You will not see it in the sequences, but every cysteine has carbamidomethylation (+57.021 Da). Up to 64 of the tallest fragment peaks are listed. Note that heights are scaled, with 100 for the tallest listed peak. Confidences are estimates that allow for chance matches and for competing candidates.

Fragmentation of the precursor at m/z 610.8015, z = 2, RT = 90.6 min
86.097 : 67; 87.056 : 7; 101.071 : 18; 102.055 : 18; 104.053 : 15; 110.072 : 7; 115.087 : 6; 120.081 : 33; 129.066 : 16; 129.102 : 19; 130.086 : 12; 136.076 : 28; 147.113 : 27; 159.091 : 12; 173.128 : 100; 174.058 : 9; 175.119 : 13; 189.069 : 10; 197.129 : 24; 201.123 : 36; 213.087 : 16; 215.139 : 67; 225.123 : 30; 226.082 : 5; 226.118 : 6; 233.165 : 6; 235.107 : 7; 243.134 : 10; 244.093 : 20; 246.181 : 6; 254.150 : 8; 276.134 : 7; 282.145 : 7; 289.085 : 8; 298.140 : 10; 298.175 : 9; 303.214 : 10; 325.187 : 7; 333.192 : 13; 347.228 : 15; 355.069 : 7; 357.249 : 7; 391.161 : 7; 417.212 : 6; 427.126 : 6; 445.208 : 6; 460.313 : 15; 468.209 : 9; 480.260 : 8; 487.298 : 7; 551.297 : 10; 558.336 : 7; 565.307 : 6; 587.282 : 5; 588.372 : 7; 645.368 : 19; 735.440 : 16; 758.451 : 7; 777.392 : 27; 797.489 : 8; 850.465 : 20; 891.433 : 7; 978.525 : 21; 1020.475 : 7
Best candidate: SLENPEAFWK (0.99)
Elemental formula: C57H81N13O17
Precursor error: +0.9 ppm
Explained intensity: 42%
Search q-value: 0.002
Protein match: Acetyl-coenzyme A synthetase, cytoplasmic (acss2l, A0A8C4IUQ1)
Location: 42-51
Ions assigned: 86.10 imm(L/I), 87.06 imm(N), 102.06 imm(E), 120.08 imm(F), 129.10 y_1-H2O, 130.09 y_1-NH3, 147.11 y_1, 159.09 imm(W), 173.13 a_2, 201.12 b_2, 298.14 internal PEA, 333.19 y_2, 445.21 internal PEAF, 480.26 y_3, 551.30 y_4, 777.39 y_6, 891.43 y_7, 1020.48 y_8
Probable co-eluting peptide: ELGADFQLTVK, 2+, precursor 610.83. Ions: 243.13 b_2, 246.18 y_2, 347.23 y_3, 460.31 y_4, 588.37 y_5, 735.44 y_6, 850.47 y_7, 978.53 y_9

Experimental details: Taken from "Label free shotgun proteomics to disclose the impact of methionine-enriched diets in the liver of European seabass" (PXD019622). This one is from Dicentrarchus labrax. Sample details: material: liver; time: 85 days of feeding. Enzyme: trypsin. These spectra were measured on Q Exactive.